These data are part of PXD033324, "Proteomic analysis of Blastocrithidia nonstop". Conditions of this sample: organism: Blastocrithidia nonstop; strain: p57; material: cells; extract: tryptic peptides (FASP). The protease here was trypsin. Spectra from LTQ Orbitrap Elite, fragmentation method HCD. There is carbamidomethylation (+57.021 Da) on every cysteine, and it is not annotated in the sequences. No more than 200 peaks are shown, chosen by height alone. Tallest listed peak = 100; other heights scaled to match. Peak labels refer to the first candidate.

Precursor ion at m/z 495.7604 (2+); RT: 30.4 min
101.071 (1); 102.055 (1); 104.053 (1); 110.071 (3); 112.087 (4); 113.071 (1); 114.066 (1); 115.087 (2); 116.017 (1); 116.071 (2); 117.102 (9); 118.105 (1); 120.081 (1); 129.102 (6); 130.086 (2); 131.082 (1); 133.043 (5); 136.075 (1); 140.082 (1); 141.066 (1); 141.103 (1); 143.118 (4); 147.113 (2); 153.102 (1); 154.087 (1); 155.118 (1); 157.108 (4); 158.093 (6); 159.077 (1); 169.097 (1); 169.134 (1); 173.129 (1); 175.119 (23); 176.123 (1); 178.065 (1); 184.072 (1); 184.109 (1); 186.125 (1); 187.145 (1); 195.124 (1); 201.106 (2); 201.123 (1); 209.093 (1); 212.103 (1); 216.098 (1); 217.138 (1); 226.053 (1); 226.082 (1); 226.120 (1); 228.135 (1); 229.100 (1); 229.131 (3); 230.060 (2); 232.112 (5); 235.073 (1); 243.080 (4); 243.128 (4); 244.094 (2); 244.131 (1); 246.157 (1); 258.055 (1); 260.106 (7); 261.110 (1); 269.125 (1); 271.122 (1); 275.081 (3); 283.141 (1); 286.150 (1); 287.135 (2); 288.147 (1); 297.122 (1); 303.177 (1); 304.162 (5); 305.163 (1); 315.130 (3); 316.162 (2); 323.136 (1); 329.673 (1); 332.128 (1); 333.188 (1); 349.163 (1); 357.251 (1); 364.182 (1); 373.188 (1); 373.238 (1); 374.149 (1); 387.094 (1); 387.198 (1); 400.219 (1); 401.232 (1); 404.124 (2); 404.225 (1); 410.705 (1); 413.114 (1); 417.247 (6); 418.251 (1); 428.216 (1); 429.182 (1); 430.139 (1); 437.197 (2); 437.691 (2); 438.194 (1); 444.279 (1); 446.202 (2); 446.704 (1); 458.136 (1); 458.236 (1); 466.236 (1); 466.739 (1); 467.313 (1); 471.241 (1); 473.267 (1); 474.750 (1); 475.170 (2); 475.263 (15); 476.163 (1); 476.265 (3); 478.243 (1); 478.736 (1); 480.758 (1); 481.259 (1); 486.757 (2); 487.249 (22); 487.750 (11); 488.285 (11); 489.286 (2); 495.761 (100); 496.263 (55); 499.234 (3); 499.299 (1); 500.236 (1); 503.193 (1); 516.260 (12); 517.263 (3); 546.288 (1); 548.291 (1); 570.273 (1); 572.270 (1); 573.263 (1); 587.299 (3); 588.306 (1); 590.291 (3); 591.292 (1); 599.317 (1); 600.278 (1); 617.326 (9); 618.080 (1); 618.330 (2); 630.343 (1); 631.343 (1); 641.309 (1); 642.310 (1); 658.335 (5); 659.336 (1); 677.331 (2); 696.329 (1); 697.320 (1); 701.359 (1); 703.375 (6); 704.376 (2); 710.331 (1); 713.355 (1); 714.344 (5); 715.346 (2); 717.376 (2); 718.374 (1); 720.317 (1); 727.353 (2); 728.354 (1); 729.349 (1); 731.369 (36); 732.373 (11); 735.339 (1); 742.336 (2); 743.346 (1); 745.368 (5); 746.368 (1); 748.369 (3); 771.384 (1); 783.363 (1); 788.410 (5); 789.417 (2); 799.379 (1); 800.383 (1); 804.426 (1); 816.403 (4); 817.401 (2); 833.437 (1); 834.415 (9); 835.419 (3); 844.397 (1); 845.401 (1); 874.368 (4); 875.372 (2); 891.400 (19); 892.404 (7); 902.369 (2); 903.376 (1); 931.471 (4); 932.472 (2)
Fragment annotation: 175.119 = y1+ +R, 246.157 = y2+ +A, 333.188 = y3+ +S, 404.225 = y4+ +A, 475.263 = y5+ +A, 590.291 = y6+ +D, 703.375 = y7+ +L, 834.415 = y8+ +M, 288.147 = b2+ +RM, 401.232 = b3+ +L, 516.260 = b4+ +D, 587.299 = b5+ +A, 658.335 = b6+ +A, 329.673 = b6++, 745.368 = b7+ +S, 373.188 = b7++, 816.403 = b8+ +A, 157.108 = y1-H2O+, 158.093 = y1-NH3+, 229.131 = y2-NH3+, 316.162 = y3-NH3+, 387.198 = y4-NH3+, 458.236 = y5-NH3+, 573.263 = y6-NH3+, 287.135 = y6-NH3++, 271.122 = b2-NH3+, 499.234 = b4-NH3+, 570.273 = b5-NH3+, 641.309 = b6-NH3+, 727.353 = b7-H2O+, 364.182 = b7-H2O++, 799.379 = b8-NH3+, 373.238 = a3+, 630.343 = a6+, 717.376 = a7+, 788.410 = a8+, 486.757 = precursor-H2O++, 487.249 = precursor-NH3++, 495.761 = precursor++, 104.053 = immonium M, 112.087 = immonium R-NH3, 176.123 = y1+ iso1, 476.265 = y5+ iso1, 487.750 = precursor-NH3++ iso1, 496.263 = precursor++ iso1, 500.236 = b4-NH3+ iso1, 517.263 = b4+ iso1, 588.306 = b5+ iso1, 591.292 = y6+ iso1, 631.343 = a6+ iso1, 642.310 = b6-NH3+ iso1, 659.336 = b6+ iso1, 704.376 = y7+ iso1, 718.374 = a7+ iso1, 728.354 = b7-H2O+ iso1, 746.368 = b7+ iso1, 789.417 = a8+ iso1, 817.401 = b8+ iso1, 835.419 = y8+ iso1
Sequence: RMLDAASAR - confident
Formula: C39H71N15O13S
Mass error: -1.4 ppm
Explained intensity: 55%
Cleavages seen: 8 of 8
Order not shown by the fragments: none